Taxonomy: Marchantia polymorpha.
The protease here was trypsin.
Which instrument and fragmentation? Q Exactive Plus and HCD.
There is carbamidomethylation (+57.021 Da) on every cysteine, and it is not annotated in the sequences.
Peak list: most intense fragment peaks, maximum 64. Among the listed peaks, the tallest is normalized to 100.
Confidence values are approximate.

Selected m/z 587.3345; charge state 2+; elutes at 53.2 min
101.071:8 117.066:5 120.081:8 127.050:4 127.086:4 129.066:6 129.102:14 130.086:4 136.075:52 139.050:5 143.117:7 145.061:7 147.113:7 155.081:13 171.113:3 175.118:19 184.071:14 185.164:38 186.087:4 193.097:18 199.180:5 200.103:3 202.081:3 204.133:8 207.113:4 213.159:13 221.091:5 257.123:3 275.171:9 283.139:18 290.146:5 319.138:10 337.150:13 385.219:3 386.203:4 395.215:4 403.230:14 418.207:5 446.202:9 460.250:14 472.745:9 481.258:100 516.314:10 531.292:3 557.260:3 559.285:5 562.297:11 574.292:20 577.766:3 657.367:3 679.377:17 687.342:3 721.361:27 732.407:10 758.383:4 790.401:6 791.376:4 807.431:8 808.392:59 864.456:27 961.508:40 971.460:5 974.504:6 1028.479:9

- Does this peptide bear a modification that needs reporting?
  No, nothing to report.

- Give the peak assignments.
  y1+ +K (147.113); y2+ +G (204.133); y3+ +A (275.171); y4+ +Q (403.230); y5+ +I (516.314); y6+ +Y (679.377); y7+ +Q (807.431); y8+ +G (864.456); y9+ +P (961.508); y9++ (481.258); b2+ +VL (213.159); y1-H2O+ (129.102); y1-NH3+ (130.086); y4-H2O+ (385.219); y4-NH3+ (386.203); y7-NH3+ (790.401); y9-NH3++ (472.745); a2+ (185.164); PG-CO internal (127.086); AG internal (129.066); PG internal (155.081); GQ internal (186.087); QA internal (200.103); QAG internal (257.123); PGQ internal (283.139); PGQY internal (446.202); PGQYI internal (559.285); PGQYIQ internal (687.342); immonium Q (101.071); immonium Y (136.075)

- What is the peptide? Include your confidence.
  * VLPGQYIQAGK (0.99)